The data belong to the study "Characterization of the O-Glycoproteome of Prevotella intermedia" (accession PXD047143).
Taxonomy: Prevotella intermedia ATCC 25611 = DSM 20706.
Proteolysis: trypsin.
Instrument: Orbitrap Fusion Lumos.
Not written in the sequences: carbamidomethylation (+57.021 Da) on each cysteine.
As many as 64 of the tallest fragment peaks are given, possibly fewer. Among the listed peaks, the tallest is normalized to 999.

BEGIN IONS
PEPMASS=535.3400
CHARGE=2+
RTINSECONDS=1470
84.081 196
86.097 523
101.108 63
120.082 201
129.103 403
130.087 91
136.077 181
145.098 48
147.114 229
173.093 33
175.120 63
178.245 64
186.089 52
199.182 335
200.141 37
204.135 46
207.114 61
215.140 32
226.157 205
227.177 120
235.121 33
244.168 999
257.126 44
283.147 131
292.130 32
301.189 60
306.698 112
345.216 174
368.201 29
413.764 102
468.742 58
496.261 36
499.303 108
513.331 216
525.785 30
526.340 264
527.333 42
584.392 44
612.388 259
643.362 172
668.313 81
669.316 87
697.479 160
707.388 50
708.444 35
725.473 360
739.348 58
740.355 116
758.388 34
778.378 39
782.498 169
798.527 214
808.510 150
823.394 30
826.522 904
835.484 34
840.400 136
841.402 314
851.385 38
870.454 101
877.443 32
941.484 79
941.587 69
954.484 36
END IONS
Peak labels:
- 147.114: y1 +K
- 244.168: y2 +P
- 345.216: y3 +T
- 499.303: b4
- 612.388: b5 +I
- 306.698: b5++
- 725.473: b6 +I
- 826.522: b7 +T
- 413.764: b7++
- 129.103: y1-H2O
- 130.087: y1-NH3
- 226.157: y2-H2O
- 708.444: b6-NH3
- 808.510: b7-H2O
- 584.392: a5
- 697.479: a6
- 798.527: a7
- 526.340: p-H2O++
- 199.182: internal-II-CO
- 215.140: internal-IT
- 227.177: internal-II
- 84.081: immonium K-NH3
- 86.097: immonium L/I
- 101.108: immonium K
Best hit: RTQIIITPK
Reliability: 99%
Calculated mass: 1068.6655 Da
Matched intensity: 66%